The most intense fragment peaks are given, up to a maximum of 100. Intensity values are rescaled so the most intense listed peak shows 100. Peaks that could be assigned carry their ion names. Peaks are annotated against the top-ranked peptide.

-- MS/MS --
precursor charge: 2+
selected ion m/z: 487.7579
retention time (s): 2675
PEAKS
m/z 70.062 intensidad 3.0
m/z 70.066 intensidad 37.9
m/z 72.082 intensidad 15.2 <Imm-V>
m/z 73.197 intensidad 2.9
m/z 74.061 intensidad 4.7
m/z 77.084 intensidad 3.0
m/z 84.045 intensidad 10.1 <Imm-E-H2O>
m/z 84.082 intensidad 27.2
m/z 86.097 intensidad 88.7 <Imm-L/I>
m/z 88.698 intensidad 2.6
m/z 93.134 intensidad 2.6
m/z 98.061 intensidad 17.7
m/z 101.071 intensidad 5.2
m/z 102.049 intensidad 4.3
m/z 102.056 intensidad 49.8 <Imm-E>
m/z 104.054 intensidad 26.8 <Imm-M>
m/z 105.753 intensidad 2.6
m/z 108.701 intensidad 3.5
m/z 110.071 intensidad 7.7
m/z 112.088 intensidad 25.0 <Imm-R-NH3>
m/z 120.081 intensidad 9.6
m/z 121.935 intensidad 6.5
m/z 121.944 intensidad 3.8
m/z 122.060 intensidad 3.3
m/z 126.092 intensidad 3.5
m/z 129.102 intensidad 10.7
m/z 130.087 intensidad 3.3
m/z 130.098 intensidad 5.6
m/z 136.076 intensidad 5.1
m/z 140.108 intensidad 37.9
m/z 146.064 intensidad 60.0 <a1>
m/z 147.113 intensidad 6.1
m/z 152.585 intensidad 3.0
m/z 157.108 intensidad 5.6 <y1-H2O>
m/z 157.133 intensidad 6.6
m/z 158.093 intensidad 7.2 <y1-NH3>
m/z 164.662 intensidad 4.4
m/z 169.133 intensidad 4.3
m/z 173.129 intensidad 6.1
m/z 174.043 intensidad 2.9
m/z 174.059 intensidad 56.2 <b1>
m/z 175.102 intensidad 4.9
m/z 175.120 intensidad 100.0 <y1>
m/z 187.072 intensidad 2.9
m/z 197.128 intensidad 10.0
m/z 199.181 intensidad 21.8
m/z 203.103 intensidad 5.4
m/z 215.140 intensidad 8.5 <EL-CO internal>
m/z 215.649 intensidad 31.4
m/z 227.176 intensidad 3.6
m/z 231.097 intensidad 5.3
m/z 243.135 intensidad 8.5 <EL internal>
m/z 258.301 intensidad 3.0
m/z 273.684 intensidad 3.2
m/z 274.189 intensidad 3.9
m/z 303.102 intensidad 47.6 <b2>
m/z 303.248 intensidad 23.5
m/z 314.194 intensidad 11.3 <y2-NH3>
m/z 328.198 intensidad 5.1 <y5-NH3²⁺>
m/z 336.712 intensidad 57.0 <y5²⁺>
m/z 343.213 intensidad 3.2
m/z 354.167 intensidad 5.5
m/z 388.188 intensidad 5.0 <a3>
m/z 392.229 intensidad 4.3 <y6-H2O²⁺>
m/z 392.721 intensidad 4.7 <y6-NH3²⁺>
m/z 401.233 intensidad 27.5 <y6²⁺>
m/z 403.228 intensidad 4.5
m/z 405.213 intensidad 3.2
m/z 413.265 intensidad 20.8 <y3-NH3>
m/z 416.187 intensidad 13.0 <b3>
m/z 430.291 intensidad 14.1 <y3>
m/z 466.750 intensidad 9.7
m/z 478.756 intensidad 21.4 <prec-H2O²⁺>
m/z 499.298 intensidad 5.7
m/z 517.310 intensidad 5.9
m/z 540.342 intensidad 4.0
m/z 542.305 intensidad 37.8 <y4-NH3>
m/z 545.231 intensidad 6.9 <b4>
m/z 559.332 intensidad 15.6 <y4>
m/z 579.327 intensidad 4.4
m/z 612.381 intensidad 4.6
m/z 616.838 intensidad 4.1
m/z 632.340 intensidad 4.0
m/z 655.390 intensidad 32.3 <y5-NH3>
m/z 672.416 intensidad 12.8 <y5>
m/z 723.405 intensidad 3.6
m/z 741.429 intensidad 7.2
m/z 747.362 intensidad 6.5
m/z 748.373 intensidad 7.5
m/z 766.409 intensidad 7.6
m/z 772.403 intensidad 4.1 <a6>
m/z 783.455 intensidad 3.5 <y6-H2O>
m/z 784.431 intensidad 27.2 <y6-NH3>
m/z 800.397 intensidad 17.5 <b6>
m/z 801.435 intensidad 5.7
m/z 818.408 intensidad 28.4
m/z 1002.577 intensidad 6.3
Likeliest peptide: (ac)-MELEVRR (98%)
Modifications: acetylation on the N-terminus
Theoretical neutral mass: 973.5015 Da
Precursor mass error: -0.3 ppm
Explained intensity: 63%
Bond coverage: 5 of 6
Protein: Aldehyde dehydrogenase family 3 member A2 (ALDH3A2, P51648)
Neutral mass: 973.501 Da

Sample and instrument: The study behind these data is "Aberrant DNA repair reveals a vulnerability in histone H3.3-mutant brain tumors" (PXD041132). Sample origin: Homo sapiens. Conditions of this sample: strain: U2OS; material: cells (histone gel bands from total extract). The sample was digested using trypsin. Acquired on Q Exactive HF with HCD.